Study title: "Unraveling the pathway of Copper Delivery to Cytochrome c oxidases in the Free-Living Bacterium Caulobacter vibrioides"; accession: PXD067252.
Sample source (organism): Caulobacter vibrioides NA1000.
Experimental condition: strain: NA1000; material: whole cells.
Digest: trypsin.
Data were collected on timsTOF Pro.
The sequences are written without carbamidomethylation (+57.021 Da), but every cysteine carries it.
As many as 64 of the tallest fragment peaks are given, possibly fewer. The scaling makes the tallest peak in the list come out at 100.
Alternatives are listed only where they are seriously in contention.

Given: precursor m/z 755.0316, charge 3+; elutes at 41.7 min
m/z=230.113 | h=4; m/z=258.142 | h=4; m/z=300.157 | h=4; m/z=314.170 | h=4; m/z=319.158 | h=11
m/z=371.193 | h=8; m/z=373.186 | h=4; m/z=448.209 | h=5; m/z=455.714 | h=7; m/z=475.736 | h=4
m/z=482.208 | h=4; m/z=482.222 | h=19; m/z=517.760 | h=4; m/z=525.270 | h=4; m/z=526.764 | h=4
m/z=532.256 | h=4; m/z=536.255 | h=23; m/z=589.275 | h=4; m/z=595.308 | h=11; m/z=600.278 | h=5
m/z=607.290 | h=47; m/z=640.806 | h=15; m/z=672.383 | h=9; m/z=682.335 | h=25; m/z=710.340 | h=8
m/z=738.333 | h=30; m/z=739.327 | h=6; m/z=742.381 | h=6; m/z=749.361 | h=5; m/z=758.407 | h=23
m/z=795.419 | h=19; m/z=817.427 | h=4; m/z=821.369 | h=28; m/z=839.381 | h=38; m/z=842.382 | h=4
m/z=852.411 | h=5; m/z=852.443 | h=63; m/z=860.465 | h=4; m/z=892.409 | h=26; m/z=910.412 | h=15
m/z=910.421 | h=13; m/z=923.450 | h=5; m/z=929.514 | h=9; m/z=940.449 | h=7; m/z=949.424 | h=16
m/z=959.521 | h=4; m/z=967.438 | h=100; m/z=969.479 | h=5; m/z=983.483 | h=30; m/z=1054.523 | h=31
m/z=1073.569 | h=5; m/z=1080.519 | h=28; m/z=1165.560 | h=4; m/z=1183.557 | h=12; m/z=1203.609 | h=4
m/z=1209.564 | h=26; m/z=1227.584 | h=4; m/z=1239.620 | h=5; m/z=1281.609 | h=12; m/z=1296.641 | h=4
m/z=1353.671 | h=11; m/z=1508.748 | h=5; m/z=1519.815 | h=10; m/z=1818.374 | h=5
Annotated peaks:
ion	m/z
b11	967.438
y8	852.443
b7	607.290
b9	839.381
y10	1054.523
y9	983.483
b8	738.333
b9-H2O	821.369
b12	1080.519
b13	1209.564
b10-H2O	892.409
y6	682.335
b6	536.255
y4	482.222
y7	795.419
b11-H2O	949.424
b14++	640.806
b10	910.421
y11	1183.557
y5	595.308
y13	1353.671
y3	319.158
a8	710.340
int(AGLE)	371.193
b10++	455.714
y15-NH3	1508.748
p-NH3+++	749.361
int(TAG)	230.113
int(GLS)	258.142
int(LEA)	314.170
b7-H2O	589.275
int(AMGL)	373.186
b12-NH3++	532.256
y11-H2O	1165.560
y12	1296.641
Possible identities:
  HAQAGAAMTAGLEAMGLSIYGDK (99%)
Modified residues: none; Monoisotopic mass: 2262.0773 Da; Error: -1.9 ppm; Backbone bonds with an ion: 15 of 22; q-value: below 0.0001; Protein's organism: Caulobacter vibrioides; Order not fixed by the main ion series: H1-A6, G21-K23